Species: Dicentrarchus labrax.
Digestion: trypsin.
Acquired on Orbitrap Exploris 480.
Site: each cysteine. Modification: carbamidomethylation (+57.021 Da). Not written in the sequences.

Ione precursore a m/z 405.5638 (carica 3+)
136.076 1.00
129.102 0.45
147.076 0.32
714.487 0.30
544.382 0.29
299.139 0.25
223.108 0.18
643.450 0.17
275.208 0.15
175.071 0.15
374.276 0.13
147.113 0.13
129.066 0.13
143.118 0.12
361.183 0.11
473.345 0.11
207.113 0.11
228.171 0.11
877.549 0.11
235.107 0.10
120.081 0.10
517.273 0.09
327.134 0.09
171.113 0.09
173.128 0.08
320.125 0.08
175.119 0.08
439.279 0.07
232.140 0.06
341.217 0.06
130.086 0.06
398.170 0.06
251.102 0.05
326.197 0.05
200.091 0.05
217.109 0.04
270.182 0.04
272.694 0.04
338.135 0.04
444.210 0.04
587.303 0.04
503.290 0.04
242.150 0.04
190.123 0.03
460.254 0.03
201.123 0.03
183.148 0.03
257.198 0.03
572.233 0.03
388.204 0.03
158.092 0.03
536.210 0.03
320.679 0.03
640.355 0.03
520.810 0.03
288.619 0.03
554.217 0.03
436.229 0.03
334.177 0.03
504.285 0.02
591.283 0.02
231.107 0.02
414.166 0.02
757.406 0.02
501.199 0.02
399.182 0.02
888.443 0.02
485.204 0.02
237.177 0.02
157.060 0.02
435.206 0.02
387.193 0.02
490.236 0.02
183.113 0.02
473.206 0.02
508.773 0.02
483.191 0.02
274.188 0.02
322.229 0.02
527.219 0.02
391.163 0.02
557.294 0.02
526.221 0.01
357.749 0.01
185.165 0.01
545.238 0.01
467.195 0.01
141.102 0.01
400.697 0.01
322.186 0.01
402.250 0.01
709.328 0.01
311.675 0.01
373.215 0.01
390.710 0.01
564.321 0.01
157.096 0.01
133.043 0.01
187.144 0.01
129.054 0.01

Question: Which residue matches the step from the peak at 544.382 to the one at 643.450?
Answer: The step is 99.068; valine (V) has residue mass 99.068 and matches it.

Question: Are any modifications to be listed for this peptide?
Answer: No modification to report.

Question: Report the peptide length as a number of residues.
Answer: Residues: 11.

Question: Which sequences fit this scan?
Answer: SSYYAVAVVKK (very high)

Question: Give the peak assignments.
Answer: y_1-H2O (129.102); y_1-NH3 (130.086); Imm-Y (136.076); AV-CO internal (143.118); a_2 (147.076); y_1 (147.113); b_2-H2O (157.060); AV internal (171.113); b_2 (175.071); YA-CO internal (207.113); SY-CO internal (223.108); VK internal (228.171); YA internal (235.107); y_4^2 (237.177); AVA internal (242.150); SY internal (251.102); y_2-H2O (257.198); VAV internal (270.182); y_5^2 (272.694); y_2 (275.208); YY-CO internal (299.139); b_3-H2O (320.125); y_6^2 (322.229); YY internal (327.134); YAV internal (334.177); b_3 (338.135); AVAV internal (341.217); y_7^2 (357.749); y_3 (374.276); YYA internal (398.170); SYY internal (414.166); y_8^2 (439.279); a_4 (473.206); y_4 (473.345); b_4-H2O (483.191); SYYA internal (485.204); b_4 (501.199); y_9^2 (520.810); y_5 (544.382); y_10^2 (564.321); b_5 (572.233); y_6 (643.450); y_7 (714.487); y_8 (877.549)

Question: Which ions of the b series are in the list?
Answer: b2, b3, b4 and b5.

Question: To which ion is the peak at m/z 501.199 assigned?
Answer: m/z 501.199 is assigned as b_4, that is, the first 4 residues (SSYY), charge 1+.

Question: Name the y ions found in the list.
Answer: y1, y2, y3, y4, y5, y6, y7, y8, y9 and y10.

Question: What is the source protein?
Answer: Serotransferrin (A0A8C4EL87), residues 459 to 469; the same sequence is also encoded elsewhere (other genes: 6).